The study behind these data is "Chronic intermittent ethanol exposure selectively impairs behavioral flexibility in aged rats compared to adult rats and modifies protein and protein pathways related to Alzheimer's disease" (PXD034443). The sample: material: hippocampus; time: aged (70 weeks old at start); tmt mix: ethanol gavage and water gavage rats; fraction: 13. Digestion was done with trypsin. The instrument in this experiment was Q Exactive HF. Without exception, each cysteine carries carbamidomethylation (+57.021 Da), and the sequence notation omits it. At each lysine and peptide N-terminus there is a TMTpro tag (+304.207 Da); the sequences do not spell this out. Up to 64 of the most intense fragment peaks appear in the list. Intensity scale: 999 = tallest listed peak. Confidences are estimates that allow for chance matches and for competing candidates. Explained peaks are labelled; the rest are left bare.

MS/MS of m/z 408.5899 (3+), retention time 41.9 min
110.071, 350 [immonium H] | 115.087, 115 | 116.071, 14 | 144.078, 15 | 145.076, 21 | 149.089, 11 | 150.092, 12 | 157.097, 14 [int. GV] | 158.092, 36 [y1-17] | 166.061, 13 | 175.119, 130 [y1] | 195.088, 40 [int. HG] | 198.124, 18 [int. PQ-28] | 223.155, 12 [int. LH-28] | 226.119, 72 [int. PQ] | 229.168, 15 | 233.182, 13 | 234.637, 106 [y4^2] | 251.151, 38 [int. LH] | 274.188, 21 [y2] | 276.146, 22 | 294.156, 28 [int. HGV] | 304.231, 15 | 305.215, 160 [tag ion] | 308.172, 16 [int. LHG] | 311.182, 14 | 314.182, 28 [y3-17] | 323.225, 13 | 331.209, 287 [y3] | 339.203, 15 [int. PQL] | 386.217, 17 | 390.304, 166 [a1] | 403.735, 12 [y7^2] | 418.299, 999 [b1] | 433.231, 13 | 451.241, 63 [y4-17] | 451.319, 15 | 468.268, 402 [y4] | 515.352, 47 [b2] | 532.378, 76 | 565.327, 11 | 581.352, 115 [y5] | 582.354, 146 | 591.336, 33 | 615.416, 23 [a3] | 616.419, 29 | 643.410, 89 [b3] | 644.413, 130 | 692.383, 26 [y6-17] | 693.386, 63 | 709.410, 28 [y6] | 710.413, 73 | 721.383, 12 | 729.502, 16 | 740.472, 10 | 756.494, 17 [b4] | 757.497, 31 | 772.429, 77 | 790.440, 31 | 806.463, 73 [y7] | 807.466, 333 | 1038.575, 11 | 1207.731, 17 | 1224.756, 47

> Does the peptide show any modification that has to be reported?
Nope.

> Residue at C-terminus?
Arginine, i.e. R.

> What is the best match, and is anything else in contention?
LPQLHGVR (confident, 99%)

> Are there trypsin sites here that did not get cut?
It has none.